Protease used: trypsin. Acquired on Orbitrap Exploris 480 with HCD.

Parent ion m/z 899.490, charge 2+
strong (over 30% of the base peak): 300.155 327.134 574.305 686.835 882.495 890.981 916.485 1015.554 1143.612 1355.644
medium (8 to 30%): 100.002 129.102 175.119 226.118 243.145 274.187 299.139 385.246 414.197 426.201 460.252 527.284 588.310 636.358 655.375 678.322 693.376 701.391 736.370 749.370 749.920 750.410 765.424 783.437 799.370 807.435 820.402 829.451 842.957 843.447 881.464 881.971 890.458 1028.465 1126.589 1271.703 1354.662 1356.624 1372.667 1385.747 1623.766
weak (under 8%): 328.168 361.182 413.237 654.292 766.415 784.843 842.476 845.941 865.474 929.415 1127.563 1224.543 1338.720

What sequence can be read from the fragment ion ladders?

The precursor ion at m/z 899.490 carries charge 2+, so its neutral mass is 1796.965 Da.

y ladder, starting at 19.018 for water plus a proton, read from the C-terminus:
y1 175.119: +156.101 = R
y2 274.187: +99.068 = V
y? 460.252: +186.065 = a gap, perhaps W, or A + D, or E + G
y? 588.310: +128.058 = Q
y? 701.391: +113.081 = L/I
y? 829.451: +128.060 = Q
y? 916.485: +87.034 = S
y? 1015.554: +99.069 = V
y? 1143.612: +128.058 = Q
y? 1271.703: +128.091 = K
y? 1385.747: +114.044 = N
MH+ - last y ion: 412.23 = a stretch that the mass alone does not identify

b ladder (N-terminus first), start = proton (1.007):
b? 300.155: +299.148 = a gap, perhaps L/I + W
b? 413.237: +113.082 = L/I
b? 527.284: +114.047 = N
b? 655.375: +128.091 = K
b? 783.437: +128.062 = Q
b? 882.495: +99.058 = V

Sequence with mass gaps: {299.148}LNKQVSQLQ{186.065}VR. L = Leu or Ile.

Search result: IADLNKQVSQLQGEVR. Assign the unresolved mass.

IAD accounts for the 299.148 gap (calc. 299.148).
GE accounts for the 186.065 gap (calc. 186.064).
Total: 1796.974 Da calculated, 1796.965 Da from the precursor.

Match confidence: fairly confident
Annotated peaks: 175.119 -> y1, 274.187 -> y2, 460.252 -> y4, 588.310 -> y5, 701.391 -> y6, 829.451 -> y7, 916.485 -> y8, 1015.554 -> y9, 1143.612 -> y10, 1271.703 -> y11, 636.358 -> y11++, 1385.747 -> y12, 693.376 -> y12++, 749.920 -> y13++, 807.435 -> y14++, 842.957 -> y15++, 300.155 -> b3, 413.237 -> b4, 527.284 -> b5, 655.375 -> b6, 783.437 -> b7, 882.495 -> b8, 1126.589 -> y10-NH3, 765.424 -> b7-H2O, 766.415 -> b7-NH3, 865.474 -> b8-NH3, 385.246 -> a4, 890.981 -> prec-NH3++, 243.145 -> internal NK, 414.197 -> internal ADLN